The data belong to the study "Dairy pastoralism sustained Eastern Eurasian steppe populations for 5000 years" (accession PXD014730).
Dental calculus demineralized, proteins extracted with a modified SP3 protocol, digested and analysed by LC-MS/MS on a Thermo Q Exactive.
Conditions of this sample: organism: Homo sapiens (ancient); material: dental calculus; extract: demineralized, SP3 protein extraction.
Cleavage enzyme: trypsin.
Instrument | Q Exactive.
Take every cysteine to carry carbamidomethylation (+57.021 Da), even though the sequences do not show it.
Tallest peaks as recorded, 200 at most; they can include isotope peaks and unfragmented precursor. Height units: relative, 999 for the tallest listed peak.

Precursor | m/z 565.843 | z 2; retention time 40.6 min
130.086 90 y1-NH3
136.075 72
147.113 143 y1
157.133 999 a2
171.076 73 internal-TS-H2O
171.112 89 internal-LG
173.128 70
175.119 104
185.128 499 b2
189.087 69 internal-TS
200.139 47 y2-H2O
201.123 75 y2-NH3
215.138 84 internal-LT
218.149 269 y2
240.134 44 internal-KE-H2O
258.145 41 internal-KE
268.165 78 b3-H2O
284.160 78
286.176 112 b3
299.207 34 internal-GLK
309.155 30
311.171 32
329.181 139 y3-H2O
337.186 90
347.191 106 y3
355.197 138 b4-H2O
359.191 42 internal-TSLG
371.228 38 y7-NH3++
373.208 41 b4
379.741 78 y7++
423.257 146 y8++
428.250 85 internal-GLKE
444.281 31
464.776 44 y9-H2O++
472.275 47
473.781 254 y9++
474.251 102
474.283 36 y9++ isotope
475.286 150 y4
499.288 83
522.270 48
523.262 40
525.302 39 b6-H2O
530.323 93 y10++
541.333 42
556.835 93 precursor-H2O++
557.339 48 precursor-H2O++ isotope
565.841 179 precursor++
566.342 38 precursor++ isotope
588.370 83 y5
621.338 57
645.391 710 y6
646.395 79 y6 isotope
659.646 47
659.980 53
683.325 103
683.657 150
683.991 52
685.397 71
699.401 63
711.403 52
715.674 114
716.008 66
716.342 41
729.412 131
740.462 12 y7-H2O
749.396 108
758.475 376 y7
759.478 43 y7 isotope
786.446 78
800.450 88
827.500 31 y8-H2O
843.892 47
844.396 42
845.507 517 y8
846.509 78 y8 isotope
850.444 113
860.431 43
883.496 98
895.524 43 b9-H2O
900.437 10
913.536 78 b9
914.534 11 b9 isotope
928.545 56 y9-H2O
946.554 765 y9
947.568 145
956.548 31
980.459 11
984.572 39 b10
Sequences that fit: {"ALTSLGLKEAK": "almost certain"}
Modifications: none
Formula: C50H91N13O16
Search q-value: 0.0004
Residues the ladder does not order: none